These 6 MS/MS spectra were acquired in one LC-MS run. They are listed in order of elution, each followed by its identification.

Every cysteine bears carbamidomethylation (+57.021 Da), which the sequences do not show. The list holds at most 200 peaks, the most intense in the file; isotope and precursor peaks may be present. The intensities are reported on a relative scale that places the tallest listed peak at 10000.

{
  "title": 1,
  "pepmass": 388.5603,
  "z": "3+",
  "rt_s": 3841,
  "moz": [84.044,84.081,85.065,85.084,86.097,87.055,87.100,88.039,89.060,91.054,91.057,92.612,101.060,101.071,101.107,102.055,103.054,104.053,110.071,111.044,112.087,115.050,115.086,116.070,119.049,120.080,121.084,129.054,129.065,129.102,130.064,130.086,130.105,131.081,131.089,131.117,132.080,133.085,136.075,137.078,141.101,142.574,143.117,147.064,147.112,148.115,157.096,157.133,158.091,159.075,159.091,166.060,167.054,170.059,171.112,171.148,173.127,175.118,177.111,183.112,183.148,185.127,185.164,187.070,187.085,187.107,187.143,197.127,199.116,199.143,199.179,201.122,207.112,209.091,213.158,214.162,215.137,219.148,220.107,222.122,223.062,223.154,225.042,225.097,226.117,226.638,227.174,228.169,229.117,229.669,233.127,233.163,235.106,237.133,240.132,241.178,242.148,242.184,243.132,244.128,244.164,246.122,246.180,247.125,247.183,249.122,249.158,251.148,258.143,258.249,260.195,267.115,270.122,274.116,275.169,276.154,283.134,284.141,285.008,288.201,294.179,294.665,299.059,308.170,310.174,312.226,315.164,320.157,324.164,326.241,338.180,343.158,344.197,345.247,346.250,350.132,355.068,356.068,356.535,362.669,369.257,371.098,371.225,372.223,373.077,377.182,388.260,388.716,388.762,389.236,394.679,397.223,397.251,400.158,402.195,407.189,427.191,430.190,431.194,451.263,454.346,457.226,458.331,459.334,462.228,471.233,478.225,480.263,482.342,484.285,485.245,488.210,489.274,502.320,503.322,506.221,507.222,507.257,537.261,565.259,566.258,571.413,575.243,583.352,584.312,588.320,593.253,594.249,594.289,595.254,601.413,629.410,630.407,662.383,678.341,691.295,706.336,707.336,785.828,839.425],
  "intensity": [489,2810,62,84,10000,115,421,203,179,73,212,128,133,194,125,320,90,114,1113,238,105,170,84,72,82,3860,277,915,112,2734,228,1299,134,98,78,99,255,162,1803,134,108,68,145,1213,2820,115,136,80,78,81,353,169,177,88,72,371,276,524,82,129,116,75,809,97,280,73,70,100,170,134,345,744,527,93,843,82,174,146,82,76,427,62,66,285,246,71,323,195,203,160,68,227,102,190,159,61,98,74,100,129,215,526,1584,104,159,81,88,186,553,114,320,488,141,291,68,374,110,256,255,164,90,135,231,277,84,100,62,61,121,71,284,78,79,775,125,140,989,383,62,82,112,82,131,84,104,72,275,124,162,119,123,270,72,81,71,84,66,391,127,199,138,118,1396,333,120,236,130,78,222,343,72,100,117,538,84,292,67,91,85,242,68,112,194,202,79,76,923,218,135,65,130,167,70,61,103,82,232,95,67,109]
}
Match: DKGEYILVVK
Certainty: near certain
Explained peaks:
84.044 → immonium E-H2O
84.081 → immonium K-NH3
85.084 → immonium K-NH3+i
86.097 → immonium L/I
87.100 → immonium L/I+i
88.039 → a1
101.107 → immonium K
102.055 → immonium E
129.102 → y1-H2O
130.086 → y1-NH3
130.105 → y1-H2O+i
131.089 → y1-NH3+i
136.075 → immonium Y
137.078 → immonium Y+i
147.112 → y1
148.115 → y1+i
173.127 → y3^2
226.117 → b2-H2O
228.169 → y2-H2O
229.669 → y4^2
244.128 → b2
246.180 → y2
247.183 → y2+i
312.226 → int. LVV
315.164 → int. KGE
326.241 → int. ILV
345.247 → y3
346.250 → y3+i
350.132 → int. GEY
402.195 → a4
430.190 → b4
431.194 → b4+i
458.331 → y4
459.334 → y4+i
478.225 → int. KGEY
565.259 → a5
566.258 → a5+i
571.413 → y5
575.243 → b5-H2O
593.253 → b5
678.341 → a6
706.336 → b6
707.336 → b6+i

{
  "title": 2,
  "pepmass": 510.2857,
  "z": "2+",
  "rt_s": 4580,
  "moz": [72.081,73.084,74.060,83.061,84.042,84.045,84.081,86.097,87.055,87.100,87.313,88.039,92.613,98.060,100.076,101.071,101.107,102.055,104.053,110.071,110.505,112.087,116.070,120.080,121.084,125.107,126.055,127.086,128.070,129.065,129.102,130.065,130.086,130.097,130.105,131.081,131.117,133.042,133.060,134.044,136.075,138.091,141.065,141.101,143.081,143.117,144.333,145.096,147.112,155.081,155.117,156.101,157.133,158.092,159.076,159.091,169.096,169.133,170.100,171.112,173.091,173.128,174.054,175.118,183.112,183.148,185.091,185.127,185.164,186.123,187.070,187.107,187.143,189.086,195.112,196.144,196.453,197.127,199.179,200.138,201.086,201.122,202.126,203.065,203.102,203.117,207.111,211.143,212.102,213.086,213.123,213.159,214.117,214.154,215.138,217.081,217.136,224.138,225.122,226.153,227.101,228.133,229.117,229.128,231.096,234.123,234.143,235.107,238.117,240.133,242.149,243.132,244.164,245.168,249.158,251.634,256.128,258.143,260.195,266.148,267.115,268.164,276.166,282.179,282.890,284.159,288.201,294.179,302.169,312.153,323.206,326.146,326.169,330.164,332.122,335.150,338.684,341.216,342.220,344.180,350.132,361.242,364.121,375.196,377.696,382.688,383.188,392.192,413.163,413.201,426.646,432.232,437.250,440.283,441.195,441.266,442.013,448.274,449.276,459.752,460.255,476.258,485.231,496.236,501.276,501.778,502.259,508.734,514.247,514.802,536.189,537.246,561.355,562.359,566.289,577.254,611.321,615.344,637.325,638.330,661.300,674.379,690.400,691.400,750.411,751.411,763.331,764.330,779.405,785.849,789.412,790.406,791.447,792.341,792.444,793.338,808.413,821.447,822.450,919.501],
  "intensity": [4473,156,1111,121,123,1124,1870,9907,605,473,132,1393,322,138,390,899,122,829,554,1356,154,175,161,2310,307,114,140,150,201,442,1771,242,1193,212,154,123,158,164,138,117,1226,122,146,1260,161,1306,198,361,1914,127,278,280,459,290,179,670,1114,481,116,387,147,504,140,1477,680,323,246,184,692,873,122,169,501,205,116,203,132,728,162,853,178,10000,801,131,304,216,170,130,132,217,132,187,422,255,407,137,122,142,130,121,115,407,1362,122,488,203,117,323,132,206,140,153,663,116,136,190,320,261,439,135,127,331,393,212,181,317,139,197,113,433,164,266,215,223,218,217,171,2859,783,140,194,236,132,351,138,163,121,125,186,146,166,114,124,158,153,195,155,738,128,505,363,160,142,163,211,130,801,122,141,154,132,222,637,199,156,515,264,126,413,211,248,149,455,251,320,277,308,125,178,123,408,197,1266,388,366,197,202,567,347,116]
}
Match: DLTEISTLK
Certainty: near certain
Explained peaks:
74.060 → immonium T
84.045 → immonium E-H2O
84.081 → immonium K-NH3
86.097 → immonium L/I
87.100 → immonium L/I+i
88.039 → a1
101.107 → immonium K
102.055 → immonium E
129.102 → y1-H2O
130.086 → y1-NH3
147.112 → y1
201.122 → a2
202.126 → a2+i
229.117 → b2
260.195 → y2
302.169 → a3
312.153 → b3-H2O
326.169 → int. LTE-H2O
330.164 → b3
344.180 → int. LTE
361.242 → y3
441.195 → b4-H2O
448.274 → y4
449.276 → y4+i
501.276 → precursor-H2O^2
501.778 → precursor-H2O^2+i
561.355 → y5
562.359 → y5+i
690.400 → y6
691.400 → y6+i
791.447 → y7
792.444 → y7+i

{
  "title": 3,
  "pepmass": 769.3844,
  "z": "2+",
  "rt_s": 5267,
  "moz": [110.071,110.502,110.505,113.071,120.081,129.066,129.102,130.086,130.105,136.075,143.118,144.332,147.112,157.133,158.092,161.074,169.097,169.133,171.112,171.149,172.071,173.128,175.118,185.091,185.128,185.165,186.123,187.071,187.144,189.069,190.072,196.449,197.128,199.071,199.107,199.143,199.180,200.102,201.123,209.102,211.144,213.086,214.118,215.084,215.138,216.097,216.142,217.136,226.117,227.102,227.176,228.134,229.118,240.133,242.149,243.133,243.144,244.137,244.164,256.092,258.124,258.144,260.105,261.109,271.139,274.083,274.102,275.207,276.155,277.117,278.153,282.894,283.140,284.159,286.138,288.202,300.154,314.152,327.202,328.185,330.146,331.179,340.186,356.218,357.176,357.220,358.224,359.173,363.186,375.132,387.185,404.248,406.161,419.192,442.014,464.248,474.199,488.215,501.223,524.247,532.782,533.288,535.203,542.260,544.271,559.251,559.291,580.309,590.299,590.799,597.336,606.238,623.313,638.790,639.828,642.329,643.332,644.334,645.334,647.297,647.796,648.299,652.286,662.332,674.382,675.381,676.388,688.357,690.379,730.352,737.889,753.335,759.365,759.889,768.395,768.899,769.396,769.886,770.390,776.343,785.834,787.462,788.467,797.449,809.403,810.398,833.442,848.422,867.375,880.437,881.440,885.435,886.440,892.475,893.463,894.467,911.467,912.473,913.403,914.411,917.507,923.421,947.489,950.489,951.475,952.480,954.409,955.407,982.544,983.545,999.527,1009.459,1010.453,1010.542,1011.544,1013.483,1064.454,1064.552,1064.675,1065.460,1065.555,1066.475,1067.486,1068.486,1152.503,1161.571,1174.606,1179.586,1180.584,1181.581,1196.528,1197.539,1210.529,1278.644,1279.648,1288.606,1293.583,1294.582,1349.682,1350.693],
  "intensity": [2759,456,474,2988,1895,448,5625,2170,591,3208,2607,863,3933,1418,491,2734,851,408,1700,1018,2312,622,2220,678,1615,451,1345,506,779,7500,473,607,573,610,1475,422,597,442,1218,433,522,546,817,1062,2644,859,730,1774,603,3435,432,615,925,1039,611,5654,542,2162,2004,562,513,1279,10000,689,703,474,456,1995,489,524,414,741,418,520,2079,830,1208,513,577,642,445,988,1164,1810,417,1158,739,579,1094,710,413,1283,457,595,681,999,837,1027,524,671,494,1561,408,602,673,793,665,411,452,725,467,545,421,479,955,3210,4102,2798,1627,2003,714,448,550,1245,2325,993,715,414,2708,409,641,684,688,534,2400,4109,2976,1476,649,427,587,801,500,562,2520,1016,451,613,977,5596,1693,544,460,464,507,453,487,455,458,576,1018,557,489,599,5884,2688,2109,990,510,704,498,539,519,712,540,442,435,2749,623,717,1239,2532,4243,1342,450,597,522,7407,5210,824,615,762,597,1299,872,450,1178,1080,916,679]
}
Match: GMAVDLAAFEEEKK
Certainty: near certain
Explained peaks:
120.081 → immonium F
129.102 → y1-H2O
130.086 → y1-NH3
130.105 → y1-H2O+i
147.112 → y1
161.074 → a2
189.069 → b2
190.072 → b2+i
260.105 → b3
261.109 → b3+i
275.207 → y2
286.138 → int. AVD
300.154 → int. DLA
328.185 → int. VDL
331.179 → a4
359.173 → b4
387.185 → int. EEK
404.248 → y3
406.161 → int. FEE
419.192 → int. AAFE
474.199 → b5
532.782 → y9^2
533.288 → y4
535.203 → int. FEEE
590.299 → y10^2
639.828 → y11^2
662.332 → y5
809.403 → y6
880.437 → y7
881.440 → y7+i
951.475 → y8
952.480 → y8+i
1064.552 → y9
1065.555 → y9+i
1161.571 → y10-H2O
1179.586 → y10
1180.584 → y10+i
1181.581 → y10+2i
1278.644 → y11
1279.648 → y11+i
1349.682 → y12
1350.693 → y12+i

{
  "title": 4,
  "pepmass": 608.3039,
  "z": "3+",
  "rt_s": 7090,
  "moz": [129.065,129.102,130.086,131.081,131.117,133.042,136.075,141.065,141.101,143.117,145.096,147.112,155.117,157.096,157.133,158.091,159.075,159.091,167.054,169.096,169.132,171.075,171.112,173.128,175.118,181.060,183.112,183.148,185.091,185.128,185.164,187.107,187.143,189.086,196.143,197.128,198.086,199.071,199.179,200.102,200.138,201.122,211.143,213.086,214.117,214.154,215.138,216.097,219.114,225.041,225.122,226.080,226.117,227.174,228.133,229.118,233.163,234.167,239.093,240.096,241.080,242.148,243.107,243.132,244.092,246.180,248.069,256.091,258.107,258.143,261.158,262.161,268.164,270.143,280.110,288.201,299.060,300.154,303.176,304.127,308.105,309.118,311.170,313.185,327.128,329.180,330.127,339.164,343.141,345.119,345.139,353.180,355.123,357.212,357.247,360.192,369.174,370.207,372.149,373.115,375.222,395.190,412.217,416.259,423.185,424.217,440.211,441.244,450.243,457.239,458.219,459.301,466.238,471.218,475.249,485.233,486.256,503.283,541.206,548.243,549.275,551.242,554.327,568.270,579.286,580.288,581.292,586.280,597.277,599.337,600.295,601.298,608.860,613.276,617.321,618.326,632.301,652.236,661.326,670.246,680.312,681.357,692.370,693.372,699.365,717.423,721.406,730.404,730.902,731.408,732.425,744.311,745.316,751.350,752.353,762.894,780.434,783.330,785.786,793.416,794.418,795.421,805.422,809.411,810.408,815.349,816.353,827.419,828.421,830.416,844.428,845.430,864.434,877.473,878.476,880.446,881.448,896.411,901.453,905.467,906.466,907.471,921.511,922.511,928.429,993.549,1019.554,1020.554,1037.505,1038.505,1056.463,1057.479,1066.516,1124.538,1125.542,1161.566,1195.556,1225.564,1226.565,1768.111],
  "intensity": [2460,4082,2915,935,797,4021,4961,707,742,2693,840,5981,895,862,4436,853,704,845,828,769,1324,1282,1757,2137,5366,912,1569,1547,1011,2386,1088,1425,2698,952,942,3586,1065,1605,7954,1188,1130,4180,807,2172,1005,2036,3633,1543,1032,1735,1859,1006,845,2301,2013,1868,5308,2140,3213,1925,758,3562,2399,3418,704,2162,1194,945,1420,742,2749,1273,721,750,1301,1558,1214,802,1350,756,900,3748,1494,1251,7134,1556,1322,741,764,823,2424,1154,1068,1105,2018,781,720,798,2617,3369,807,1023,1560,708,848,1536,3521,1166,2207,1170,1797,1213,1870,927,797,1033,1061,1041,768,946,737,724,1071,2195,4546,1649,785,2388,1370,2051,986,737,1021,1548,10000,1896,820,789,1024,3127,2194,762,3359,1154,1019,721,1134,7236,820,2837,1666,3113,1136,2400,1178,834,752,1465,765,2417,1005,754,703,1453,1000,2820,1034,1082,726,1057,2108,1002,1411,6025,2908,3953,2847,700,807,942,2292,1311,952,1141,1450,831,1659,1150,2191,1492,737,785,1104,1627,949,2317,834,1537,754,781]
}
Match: ESQLQLSCFINQEVK
Certainty: near certain
Explained peaks:
129.102 → y1-H2O
130.086 → y1-NH3
133.042 → immonium C(cam)
147.112 → y1
189.086 → a2
199.071 → b2-H2O
246.180 → y2
311.170 → int. SQL-H2O
327.128 → b3-H2O
329.180 → int. SQL
345.139 → b3
357.212 → y3-H2O
370.207 → int. QLQ
372.149 → int. NQE
375.222 → y3
440.211 → b4-H2O
457.239 → int. SQLQ
458.219 → b4
471.218 → int. NQEV
485.233 → int. INQE
486.256 → y4-NH3
503.283 → y4
568.270 → b5-H2O
586.280 → b5
600.295 → y5-NH3
601.298 → y5-NH3+i
617.321 → y5
618.326 → y5+i
681.357 → b6-H2O
699.365 → b6
730.404 → y6
731.408 → y6+i
877.473 → y7
878.476 → y7+i
1037.505 → y8
1038.505 → y8+i
1124.538 → y9
1125.542 → y9+i
Probably co-isolated: LIPDCPAELAM[Oxidation]MYQR, charge 3, m/z 608.62; its peaks: y1 175.118, b2 227.174, y2 303.176, y3 466.238, y4 597.277, y5 744.311, y6 815.349, b8 896.411, y7 928.429, y8 1057.479, y10 1225.564

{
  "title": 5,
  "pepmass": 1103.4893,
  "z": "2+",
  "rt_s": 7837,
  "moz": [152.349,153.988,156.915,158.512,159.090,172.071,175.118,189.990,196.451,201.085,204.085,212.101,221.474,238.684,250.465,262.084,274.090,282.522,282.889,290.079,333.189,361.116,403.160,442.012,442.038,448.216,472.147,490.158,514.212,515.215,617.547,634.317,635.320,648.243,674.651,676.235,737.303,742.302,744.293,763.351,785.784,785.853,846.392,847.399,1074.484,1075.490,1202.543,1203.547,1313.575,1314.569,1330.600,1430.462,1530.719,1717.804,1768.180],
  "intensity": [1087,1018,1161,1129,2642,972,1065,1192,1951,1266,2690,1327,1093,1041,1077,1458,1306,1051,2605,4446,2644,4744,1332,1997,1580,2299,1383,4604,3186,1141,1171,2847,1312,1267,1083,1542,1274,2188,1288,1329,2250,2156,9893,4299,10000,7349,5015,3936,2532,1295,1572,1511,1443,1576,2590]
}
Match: CEAEWSLQGAPMPDSVDWK
Certainty: very likely
Explained peaks:
159.090 → immonium W
201.085 → int. EA
262.084 → a2
290.079 → b2
333.189 → y2
361.116 → b3
403.160 → int. EWS
448.216 → y3
472.147 → b4-H2O
490.158 → b4
514.212 → int. PDSVD
515.215 → int. PDSVD+i
634.317 → y5
635.320 → y5+i
648.243 → a5
676.235 → b5
846.392 → y7
847.399 → y7+i
1074.484 → y9
1075.490 → y9+i
1202.543 → y11
1203.547 → y11+i
1313.575 → y12-NH3
1314.569 → y12-NH3+i
1330.600 → y12
1530.719 → y14

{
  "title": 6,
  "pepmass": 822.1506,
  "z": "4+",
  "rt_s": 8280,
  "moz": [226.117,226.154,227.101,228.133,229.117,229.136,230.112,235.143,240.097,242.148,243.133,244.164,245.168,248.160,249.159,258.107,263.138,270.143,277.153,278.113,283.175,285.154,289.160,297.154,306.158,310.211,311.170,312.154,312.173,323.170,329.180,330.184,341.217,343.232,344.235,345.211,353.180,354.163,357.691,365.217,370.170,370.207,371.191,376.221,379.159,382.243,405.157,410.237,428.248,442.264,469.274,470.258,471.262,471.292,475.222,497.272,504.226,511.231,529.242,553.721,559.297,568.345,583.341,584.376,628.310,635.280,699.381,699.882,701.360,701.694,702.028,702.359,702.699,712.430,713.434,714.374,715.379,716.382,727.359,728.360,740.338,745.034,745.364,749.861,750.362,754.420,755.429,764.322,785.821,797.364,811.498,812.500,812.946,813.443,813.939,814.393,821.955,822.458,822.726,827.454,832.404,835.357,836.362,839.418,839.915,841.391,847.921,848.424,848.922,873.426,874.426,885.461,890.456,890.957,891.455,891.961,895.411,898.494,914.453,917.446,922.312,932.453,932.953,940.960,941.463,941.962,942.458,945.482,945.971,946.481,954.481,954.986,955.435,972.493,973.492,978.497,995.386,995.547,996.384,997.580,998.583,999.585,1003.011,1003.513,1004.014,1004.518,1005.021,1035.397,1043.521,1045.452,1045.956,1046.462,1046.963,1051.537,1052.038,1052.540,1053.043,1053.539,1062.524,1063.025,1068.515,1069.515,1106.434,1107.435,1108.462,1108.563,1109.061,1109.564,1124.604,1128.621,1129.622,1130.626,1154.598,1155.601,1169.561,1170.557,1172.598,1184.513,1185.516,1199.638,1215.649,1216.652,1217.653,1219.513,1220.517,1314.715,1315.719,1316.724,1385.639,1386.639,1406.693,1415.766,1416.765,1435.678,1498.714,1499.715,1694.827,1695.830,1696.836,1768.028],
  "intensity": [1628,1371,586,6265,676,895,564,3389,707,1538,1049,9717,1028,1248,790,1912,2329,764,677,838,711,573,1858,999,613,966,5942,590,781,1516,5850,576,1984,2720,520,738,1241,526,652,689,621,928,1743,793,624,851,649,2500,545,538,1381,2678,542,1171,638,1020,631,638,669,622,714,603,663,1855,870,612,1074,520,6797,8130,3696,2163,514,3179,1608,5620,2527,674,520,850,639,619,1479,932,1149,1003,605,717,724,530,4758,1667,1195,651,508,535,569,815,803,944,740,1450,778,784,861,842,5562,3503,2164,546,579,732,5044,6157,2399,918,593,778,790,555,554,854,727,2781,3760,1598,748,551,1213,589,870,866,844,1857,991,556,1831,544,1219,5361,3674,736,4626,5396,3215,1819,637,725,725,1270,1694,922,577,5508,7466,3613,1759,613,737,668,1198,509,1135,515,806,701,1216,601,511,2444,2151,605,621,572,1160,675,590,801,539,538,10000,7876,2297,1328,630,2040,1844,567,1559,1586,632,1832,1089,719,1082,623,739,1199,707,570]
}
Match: YNTHCDMIALLCKPENELNAAIPSANPTK
Certainty: very likely
Explained peaks:
248.160 → y2
278.113 → b2
345.211 → y3
357.691 → y7^2
379.159 → b3
553.721 → b9^2
714.374 → y7
715.379 → y7+i
716.382 → y7+2i
827.454 → y8
898.494 → y9
922.312 → b7
1035.397 → b8
1045.452 → b17^2
1045.956 → b17^2+i
1046.462 → b17^2+2i
1046.963 → b17^2+3i
1106.434 → b9
1107.435 → b9+i
1219.513 → b10
1220.517 → b10+i
Probably co-isolated: LNTVSMWVQLQVPK, charge 2, m/z 821.95; its peaks: b2 228.133, y2 244.164, b3 329.180, y3 343.232, b4 428.248, y4 471.292, y5 584.376, y6 712.430, y7 811.498, b7 832.404, y8 997.580, y9 1128.621, y10 1215.649, y11 1314.715, y12 1415.766

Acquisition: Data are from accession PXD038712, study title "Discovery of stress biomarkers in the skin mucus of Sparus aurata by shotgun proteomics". Organism: Sparus aurata. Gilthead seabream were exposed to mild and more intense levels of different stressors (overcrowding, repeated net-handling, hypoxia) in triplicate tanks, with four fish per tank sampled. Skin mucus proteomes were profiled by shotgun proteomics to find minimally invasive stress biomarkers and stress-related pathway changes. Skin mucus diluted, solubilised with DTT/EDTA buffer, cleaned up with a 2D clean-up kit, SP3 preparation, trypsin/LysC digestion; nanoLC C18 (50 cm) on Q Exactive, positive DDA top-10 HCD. Recorded for this sample: material: skin mucus; treatment: hypoxia. The peptides come from proteins digested with trypsin. The peptides were measured on Q Exactive.